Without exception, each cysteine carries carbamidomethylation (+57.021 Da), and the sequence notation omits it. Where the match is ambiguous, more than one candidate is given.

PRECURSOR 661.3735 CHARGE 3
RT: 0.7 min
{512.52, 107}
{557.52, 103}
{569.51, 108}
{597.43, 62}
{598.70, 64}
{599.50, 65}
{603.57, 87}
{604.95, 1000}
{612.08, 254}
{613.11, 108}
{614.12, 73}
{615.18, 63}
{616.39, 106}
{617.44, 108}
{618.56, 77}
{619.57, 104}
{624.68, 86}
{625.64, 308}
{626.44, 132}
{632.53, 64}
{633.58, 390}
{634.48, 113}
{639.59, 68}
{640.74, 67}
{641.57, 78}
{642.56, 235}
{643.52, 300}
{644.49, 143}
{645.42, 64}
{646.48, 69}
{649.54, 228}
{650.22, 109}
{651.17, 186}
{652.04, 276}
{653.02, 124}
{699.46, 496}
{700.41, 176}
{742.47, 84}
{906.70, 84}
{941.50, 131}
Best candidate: none found
Measured neutral mass: 1981.099 Da

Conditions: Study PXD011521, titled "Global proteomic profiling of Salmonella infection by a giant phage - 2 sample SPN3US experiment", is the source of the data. Protease: trypsin. Measured on LTQ Orbitrap Velos. The fragment scans are low resolution (about ±0.5 m/z).